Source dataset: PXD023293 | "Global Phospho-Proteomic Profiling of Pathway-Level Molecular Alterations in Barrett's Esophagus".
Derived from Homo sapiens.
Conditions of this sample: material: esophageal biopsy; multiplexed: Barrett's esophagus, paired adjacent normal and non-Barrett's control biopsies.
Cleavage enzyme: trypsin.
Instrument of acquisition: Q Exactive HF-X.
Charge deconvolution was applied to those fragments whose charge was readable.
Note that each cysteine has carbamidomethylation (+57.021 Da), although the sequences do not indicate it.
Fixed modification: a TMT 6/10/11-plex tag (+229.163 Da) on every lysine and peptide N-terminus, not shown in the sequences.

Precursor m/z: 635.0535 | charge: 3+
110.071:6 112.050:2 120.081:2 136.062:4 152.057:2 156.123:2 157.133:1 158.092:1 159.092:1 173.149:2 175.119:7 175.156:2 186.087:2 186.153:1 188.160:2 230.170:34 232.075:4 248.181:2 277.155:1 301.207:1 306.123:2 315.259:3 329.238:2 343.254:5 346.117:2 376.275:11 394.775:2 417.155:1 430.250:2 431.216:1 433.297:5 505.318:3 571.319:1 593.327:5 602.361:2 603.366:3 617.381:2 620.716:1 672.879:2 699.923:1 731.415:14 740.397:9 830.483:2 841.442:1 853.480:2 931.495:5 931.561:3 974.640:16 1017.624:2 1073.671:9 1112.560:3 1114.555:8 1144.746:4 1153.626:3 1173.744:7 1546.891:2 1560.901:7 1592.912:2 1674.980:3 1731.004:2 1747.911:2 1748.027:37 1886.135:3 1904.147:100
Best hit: ISQGTKVPEEK
Confidence: 0.90
Formula: C76[13C]12H150N17[15N]3O25
Error: -0.4 ppm
Bond coverage: 5 of 10
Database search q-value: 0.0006
Protein: Protein kinase C beta type (PRKCB, P05771)
Measured neutral mass: 1902.139 Da
Matched peaks:
110.071 6 ?
112.050 2 ?
120.081 2 ?
136.062 4 ?
152.057 2 ?
156.123 2 ?
157.133 1 ?
158.092 1 ?
159.092 1 ?
173.149 2 ?
175.119 7 ?
175.156 2 ?
186.087 2 ?
186.153 1 ?
188.160 2 ?
230.170 34 tag ion
232.075 4 ?
248.181 2 ?
277.155 1 ?
301.207 1 ?
306.123 2 ?
315.259 3 a1
329.238 2 ?
343.254 5 b1
346.117 2 ?
376.275 11 y1
394.775 2 ?
417.155 1 ?
430.250 2 ?
431.216 1 ?
433.297 5 ?
505.318 3 y2
571.319 1 ?
593.327 5 ?
602.361 2 ?
603.366 3 ?
617.381 2 ?
620.716 1 ?
672.879 2 ?
699.923 1 b9 2+
731.415 14 y4
740.397 9 ?
830.483 2 y5
841.442 1 ?
853.480 2 ?
931.495 5 ?
931.561 3 ?
974.640 16 ?
1017.624 2 ?
1073.671 9 b6
1112.560 3 ?
1114.555 8 ?
1144.746 4 ?
1153.626 3 ?
1173.744 7 ?
1546.891 2 ?
1560.901 7 y10
1592.912 2 ?
1674.980 3 ?
1731.004 2 ?
1747.911 2 ?
1748.027 37 ?
1886.135 3 ?
1904.147 100 ?